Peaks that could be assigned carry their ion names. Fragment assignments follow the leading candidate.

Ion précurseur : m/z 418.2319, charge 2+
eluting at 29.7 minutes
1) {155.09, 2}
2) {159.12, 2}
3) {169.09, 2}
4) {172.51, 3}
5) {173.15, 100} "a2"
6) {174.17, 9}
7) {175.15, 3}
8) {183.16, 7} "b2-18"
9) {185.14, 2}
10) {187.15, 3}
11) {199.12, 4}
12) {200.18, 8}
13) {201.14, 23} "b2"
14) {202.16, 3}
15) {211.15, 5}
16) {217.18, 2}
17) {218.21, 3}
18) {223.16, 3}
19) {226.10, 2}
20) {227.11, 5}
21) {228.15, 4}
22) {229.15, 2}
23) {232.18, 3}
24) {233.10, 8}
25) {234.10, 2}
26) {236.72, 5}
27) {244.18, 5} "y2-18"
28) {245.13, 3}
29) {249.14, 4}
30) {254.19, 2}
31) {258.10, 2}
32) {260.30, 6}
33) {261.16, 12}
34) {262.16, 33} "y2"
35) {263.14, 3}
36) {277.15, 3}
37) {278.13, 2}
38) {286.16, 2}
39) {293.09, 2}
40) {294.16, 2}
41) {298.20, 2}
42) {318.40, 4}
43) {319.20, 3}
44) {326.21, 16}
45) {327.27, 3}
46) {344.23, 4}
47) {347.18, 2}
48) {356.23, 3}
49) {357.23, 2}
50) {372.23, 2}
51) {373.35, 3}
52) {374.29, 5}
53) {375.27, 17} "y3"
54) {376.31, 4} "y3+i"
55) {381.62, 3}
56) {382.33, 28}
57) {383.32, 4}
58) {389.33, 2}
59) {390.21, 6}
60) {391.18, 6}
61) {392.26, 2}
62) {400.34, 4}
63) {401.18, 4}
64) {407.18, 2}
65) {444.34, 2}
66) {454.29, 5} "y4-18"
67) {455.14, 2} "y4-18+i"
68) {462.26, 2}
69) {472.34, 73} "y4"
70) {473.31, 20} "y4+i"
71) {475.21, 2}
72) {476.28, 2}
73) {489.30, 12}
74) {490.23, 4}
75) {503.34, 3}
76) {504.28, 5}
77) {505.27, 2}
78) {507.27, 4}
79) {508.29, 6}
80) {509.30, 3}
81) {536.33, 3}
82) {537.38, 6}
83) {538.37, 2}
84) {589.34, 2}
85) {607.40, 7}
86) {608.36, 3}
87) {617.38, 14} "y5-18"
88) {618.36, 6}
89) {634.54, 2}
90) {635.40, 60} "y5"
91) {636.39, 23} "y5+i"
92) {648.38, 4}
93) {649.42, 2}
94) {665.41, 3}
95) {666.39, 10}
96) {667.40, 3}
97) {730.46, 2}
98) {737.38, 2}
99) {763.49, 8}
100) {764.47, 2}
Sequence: SLYPLDK
Est. probability: 95%
Formula: C39H62N8O12
Calculated mass: 834.4487 Da
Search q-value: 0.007
Neutral mass: 834.449 Da
Order not fixed by the main ion series: S1-L2, D6-K7

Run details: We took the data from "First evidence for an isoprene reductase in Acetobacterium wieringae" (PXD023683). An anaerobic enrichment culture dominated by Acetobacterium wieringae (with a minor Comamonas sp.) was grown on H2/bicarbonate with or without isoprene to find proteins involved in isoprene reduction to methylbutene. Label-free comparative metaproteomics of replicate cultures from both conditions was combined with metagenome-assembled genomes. Sample details: organism: enrichment culture (Acetobacterium wieringae and Comamonas sp.); material: cells; medium: H2/bicarbonate minimal medium; treatment: no isoprene; time: 10 days. The proteins were cleaved with trypsin. The mass spectrometer used was Orbitrap Fusion Lumos, with HCD as the fragmentation method. Low-resolution MS/MS; allow 0.5 m/z on fragment masses.